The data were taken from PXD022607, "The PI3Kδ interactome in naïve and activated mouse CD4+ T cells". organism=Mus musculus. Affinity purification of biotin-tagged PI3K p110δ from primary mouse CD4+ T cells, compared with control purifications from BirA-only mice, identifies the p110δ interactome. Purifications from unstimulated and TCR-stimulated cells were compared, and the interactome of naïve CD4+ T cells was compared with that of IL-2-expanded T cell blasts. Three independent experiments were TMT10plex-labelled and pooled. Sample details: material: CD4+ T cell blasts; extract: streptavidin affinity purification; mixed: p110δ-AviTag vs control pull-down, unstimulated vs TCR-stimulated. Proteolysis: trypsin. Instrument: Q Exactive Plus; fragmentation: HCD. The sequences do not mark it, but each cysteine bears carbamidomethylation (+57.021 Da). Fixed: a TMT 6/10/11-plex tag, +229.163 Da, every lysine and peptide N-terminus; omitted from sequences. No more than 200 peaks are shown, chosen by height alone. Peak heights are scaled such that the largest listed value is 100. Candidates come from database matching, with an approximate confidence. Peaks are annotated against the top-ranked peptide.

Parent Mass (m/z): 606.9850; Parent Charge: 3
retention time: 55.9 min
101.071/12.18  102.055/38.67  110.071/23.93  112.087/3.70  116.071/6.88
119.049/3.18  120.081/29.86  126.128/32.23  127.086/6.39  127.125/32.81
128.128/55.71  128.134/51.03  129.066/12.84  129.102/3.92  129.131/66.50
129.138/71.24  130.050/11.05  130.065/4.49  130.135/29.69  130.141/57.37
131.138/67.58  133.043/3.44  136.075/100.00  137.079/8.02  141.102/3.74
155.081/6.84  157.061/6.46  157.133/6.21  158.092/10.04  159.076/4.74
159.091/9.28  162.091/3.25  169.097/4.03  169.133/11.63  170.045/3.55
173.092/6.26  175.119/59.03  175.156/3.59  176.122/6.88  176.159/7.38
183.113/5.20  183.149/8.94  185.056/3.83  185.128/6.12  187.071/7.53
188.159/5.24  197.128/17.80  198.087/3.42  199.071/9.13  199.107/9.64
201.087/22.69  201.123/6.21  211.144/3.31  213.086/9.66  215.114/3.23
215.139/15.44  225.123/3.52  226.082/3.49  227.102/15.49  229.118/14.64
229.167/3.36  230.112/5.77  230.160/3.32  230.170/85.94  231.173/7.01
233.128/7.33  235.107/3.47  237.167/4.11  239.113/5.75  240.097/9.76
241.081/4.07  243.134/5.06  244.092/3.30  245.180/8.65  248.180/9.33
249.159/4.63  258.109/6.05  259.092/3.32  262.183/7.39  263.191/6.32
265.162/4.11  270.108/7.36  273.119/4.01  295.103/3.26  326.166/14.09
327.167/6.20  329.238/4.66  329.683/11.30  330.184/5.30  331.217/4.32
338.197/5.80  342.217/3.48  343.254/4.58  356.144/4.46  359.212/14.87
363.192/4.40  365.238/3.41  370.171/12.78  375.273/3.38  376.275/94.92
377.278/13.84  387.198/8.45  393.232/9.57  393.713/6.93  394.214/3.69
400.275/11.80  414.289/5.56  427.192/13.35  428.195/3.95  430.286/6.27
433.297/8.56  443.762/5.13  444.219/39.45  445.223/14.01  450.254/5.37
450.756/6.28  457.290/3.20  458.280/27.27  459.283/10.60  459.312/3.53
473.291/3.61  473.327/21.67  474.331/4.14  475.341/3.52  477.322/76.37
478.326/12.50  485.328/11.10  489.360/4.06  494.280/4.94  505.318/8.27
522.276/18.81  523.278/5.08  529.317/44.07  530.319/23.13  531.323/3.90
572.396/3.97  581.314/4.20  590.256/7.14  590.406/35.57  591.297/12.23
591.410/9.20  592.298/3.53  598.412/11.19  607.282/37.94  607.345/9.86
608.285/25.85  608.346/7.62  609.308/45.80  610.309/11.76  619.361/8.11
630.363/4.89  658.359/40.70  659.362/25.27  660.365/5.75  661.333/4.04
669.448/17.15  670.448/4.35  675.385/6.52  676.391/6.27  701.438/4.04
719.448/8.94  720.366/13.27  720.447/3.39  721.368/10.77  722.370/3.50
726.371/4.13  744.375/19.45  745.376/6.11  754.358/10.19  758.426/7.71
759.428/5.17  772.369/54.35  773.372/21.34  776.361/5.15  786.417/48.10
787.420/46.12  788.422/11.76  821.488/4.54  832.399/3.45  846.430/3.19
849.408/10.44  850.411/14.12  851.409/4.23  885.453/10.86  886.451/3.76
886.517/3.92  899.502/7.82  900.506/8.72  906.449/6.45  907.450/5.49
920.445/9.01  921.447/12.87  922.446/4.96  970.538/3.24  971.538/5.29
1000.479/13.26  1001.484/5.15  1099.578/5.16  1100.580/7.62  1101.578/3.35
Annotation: {"136.075": "immonium Y", "230.170": "tag ion", "129.138": "reporter", "131.138": "reporter", "129.131": "reporter", "175.119": "y1", "130.141": "reporter", "128.128": "reporter", "128.134": "reporter", "786.417": "b5", "787.420": "b5 13C", "529.317": "b3", "658.359": "b4", "444.219": "y4", "102.055": "immonium E", "127.125": "reporter", "126.128": "reporter", "130.135": "reporter", "458.280": "b2", "659.362": "b4 13C", "530.319": "b3 13C", "359.212": "b1", "445.223": "y4 13C", "427.192": "y4-NH3", "720.366": "y6", "370.171": "y3-NH3", "101.071": "immonium Q", "788.422": "b5 13C2", "721.368": "y6 13C", "459.283": "b2 13C", "849.408": "y7", "158.092": "y1-NH3", "920.445": "y8", "900.506": "b6 13C", "387.198": "y3", "137.079": "immonium Y 13C", "899.502": "b6", "758.426": "a5", "270.108": "int(GPD)", "590.256": "y5-NH3", "231.173": "tag ion 13C", "176.122": "y1 13C", "430.286": "a2", "660.365": "b4 13C2", "759.428": "a5 13C", "1099.578": "b8", "630.363": "a4", "331.217": "a1", "273.119": "y2-NH3", "428.195": "y4-NH3 13C", "531.323": "b3 13C2", "112.087": "immonium R-NH3", "722.370": "y6 13C2", "970.538": "b7"}
Peptide: EVAEQLAEIYGPDR - 0.99
PTMs: only the fixed ones
Theoretical neutral mass: 1817.9362 Da
Error: -1.7 ppm
Bonds covered: 11 of 13
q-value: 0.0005
Precursor neutral mass: 1817.933 Da
Residues whose order the peaks leave open: I9-Y10, P12-D13